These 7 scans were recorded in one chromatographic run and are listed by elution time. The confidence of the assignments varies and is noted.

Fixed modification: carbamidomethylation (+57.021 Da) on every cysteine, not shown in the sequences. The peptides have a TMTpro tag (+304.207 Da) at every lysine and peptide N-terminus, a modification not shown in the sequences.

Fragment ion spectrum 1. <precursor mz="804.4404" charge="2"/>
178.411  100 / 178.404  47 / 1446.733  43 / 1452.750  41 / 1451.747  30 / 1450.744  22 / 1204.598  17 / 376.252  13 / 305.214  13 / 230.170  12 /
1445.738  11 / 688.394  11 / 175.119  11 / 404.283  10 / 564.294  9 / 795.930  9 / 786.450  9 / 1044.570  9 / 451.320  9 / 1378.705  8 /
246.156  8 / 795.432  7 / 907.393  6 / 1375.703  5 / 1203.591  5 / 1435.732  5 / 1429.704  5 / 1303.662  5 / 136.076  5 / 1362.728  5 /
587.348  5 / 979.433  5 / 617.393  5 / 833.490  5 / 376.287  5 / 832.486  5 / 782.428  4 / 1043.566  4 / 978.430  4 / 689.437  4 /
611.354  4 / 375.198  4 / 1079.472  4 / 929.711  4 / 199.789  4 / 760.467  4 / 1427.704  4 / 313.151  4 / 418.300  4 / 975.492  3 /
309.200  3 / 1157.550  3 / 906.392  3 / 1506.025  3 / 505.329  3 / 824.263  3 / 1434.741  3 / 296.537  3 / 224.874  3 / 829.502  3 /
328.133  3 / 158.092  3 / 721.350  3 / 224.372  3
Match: no confident match
Measured neutral mass: 1606.866 Da

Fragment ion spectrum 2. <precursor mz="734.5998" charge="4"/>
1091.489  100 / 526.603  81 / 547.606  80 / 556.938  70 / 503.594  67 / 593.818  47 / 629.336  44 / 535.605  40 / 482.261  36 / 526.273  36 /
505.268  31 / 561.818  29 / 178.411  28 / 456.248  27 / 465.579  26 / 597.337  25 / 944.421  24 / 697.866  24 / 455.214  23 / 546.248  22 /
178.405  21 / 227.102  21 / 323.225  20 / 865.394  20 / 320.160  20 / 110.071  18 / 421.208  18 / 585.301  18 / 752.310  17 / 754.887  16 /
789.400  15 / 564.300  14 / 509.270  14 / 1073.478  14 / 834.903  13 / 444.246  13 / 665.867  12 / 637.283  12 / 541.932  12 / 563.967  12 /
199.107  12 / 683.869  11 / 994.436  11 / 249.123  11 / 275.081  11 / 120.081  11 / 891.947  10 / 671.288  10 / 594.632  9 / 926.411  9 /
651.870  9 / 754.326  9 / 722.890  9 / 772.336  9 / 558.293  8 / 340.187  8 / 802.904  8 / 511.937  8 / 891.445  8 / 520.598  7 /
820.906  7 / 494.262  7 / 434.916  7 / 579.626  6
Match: no peptide assigned
Measured neutral mass: 2934.370 Da

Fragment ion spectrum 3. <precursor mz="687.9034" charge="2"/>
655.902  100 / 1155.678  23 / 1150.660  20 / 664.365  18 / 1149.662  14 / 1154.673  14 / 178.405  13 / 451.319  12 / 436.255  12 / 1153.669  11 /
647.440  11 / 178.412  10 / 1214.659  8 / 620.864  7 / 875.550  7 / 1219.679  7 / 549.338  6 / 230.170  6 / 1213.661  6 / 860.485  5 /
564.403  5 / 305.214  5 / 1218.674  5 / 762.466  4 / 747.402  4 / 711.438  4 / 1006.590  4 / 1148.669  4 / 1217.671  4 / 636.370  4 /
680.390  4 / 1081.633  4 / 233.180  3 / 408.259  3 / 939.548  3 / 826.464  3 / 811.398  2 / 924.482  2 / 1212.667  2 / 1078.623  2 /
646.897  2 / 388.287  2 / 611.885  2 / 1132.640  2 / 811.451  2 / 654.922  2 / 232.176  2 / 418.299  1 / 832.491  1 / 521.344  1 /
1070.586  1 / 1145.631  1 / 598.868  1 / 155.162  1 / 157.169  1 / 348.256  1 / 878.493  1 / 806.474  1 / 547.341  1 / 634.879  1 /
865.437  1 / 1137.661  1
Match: unknown
Measured neutral mass: 1373.792 Da

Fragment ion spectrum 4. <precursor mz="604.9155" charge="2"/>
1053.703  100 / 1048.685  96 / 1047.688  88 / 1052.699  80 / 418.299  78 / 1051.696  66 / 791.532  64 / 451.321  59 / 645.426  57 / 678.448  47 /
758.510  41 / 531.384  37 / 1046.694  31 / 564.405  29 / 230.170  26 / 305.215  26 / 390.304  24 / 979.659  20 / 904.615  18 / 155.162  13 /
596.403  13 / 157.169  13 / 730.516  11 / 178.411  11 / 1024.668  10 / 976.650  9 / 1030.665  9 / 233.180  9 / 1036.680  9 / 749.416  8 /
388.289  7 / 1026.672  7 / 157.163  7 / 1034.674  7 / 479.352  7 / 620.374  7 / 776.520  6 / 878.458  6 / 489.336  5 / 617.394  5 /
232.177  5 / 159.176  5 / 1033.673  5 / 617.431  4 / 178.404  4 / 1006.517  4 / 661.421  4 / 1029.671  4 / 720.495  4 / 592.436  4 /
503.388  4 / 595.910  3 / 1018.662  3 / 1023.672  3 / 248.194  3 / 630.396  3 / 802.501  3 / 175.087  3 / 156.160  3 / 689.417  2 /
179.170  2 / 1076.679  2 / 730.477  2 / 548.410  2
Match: no peptide assigned
Measured neutral mass: 1207.816 Da

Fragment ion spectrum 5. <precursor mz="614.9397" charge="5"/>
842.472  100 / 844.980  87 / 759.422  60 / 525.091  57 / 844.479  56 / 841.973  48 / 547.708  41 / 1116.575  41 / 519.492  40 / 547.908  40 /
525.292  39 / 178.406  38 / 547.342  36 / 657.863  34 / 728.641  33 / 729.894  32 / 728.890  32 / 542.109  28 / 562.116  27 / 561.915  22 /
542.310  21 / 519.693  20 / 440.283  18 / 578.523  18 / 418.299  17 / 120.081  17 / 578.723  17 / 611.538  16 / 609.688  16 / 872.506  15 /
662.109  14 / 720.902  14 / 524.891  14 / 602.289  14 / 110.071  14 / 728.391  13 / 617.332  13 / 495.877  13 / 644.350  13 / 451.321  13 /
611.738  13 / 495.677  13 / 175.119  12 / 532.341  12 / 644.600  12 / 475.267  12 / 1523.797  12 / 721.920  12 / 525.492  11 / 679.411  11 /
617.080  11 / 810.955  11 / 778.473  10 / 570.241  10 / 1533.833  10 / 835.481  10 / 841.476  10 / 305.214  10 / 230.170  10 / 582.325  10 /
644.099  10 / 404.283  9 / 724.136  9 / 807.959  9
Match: no confident match
Measured neutral mass: 3069.662 Da

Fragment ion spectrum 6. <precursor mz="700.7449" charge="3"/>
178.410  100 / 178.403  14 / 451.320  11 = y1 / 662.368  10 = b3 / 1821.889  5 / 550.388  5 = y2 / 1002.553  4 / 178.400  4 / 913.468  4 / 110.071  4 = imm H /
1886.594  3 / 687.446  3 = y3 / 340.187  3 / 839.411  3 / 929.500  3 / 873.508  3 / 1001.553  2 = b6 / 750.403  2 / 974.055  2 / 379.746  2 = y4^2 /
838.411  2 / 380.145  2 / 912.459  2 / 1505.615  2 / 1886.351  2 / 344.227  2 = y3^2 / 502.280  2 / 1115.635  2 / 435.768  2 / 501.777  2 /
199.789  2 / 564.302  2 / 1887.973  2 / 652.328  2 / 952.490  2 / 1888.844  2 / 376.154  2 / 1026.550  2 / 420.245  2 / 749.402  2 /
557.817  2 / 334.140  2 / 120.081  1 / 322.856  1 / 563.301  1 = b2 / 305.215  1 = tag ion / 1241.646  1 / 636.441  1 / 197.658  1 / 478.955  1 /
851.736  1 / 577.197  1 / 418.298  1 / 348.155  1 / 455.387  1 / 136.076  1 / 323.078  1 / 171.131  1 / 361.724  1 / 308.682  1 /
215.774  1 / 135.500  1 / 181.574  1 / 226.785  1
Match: EEVPLELVEAHVK
Estimated probability: 0.90
Elemental formula: C83[13C]14H160N18[15N]4O28
Calculated mass: 2099.2124 Da
Mass error: +0.2 ppm
Explained intensity: 16%
Protein match: SWI/SNF complex subunit SMARCC1 (SMARCC1, Q92922)
Protein positions: 727-739
Species: Homo sapiens
Measured neutral mass: 2099.213 Da

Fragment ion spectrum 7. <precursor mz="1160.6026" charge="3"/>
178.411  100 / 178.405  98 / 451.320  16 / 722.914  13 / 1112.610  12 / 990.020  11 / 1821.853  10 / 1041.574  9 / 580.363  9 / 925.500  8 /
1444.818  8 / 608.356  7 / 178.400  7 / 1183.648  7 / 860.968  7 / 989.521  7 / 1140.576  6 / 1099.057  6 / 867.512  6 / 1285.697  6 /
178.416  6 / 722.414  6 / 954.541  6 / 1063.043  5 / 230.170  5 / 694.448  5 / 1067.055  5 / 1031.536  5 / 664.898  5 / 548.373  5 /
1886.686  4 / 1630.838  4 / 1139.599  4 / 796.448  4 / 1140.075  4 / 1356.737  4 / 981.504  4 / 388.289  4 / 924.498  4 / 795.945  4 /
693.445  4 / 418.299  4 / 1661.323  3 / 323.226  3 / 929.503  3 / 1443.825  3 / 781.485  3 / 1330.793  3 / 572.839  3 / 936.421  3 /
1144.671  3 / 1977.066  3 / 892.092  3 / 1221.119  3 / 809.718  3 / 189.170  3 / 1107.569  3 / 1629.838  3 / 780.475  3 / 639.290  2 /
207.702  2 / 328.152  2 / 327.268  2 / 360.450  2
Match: no confident match
Measured neutral mass: 3478.786 Da

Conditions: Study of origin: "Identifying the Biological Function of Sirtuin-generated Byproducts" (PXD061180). Organism of origin: Homo sapiens. The study asks whether O-acetyl-ADP-ribose, a byproduct of sirtuin deacetylation, and related metabolites bind proteins. HCT116 cell lysates were treated with water or each metabolite, heated over a temperature gradient, and the soluble proteome was quantified in one TMTpro multiplex using a proteome integral solubility (PISA) assay. The runs are basic reversed-phase fractions of that single multiplex. The peptides result from digestion with trypsin. The measurements used Orbitrap Fusion Lumos as the mass spectrometer and HCD for fragmentation.